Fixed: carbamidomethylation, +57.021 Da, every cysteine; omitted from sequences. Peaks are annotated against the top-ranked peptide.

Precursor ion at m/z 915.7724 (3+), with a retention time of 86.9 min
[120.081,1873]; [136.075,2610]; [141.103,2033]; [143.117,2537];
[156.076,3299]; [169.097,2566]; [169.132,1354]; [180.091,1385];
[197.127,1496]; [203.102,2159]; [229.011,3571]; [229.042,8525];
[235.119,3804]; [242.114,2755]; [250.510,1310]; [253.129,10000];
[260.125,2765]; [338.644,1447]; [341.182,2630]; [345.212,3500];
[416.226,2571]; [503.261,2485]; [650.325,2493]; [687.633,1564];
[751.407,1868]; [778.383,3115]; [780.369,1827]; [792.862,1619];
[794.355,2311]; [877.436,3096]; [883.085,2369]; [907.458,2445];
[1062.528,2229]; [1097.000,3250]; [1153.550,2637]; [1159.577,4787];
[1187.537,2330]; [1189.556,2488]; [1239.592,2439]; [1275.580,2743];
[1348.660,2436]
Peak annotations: nothing assigned
Assignment: none found

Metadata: Taxonomy: Homo sapiens. 1% sarkosyl extraction of frontal cortex, 100,000g pellet, trypsin or Lys-N digestion, stable isotope labelled standards, label-free LC-MS/MS on Orbitrap. Recorded for this sample: material: frontal cortex; clinical group: Alzheimer's disease. Digest: trypsin. The peptide ions were fragmented by HCD; the mass spectrometer was Orbitrap Eclipse.